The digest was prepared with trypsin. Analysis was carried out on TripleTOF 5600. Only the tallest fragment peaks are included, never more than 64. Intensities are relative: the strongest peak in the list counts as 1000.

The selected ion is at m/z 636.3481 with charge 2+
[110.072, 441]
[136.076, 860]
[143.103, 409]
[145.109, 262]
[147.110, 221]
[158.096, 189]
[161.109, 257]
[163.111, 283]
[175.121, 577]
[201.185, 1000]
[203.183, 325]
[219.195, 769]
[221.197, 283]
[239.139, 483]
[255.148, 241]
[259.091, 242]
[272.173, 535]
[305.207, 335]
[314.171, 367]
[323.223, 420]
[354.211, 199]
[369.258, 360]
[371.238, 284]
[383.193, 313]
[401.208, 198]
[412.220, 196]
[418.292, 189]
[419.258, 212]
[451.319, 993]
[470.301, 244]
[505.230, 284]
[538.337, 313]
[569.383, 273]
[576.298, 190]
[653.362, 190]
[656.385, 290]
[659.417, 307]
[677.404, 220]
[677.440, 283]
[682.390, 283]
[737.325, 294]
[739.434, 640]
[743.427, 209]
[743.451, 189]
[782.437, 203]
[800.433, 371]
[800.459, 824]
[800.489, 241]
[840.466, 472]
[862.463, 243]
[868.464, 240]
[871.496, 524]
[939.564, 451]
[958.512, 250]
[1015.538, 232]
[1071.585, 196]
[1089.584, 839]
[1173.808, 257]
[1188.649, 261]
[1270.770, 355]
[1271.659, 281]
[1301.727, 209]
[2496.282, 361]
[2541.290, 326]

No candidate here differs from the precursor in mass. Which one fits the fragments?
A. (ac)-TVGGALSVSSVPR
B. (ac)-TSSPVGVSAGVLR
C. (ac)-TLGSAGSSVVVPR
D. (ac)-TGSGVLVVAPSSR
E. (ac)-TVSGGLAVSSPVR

Option C. How many b and y ions does each candidate match? 3 for A, 1 for B, 11 for C, 1 for D and 2 for E.

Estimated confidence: confident, 99%
Explained peaks:
y8: 800.459
y1: 175.121
y2: 272.173
y9: 871.496
b2-H2O: 239.139
b3: 314.171
b4-H2O: 383.193
y3: 371.238
y5: 569.383
y4: 470.301
y2-NH3: 255.148
y11: 1015.538
y8-H2O: 782.437
y3-NH3: 354.211
b4: 401.208
y7: 743.451